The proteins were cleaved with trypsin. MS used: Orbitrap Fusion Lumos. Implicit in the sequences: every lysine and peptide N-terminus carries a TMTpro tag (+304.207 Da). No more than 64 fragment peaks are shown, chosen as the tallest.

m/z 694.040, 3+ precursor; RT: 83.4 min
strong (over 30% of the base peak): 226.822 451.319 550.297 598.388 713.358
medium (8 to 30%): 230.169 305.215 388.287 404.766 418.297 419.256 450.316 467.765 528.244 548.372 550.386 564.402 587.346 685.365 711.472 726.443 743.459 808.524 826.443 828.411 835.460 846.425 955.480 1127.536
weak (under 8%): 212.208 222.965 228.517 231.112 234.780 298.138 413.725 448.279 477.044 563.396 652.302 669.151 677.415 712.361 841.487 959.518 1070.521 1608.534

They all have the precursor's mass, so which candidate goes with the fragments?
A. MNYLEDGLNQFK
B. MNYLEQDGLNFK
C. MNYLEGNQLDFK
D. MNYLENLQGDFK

MNYLEDGLNQFK, labeled A. The number of matched b and y ions is 9 for A, 6 for B, 6 for C and 6 for D.

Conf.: confident
Assignments: 451.319 is y1 | 713.358 is b3 | 598.388 is y2 | 550.297 is b2 | 826.443 is b4 | 1127.536 is b7 | 305.215 is cleaved tag | 685.365 is a3 | 955.480 is b5 | 726.443 is y3 | 1070.521 is b6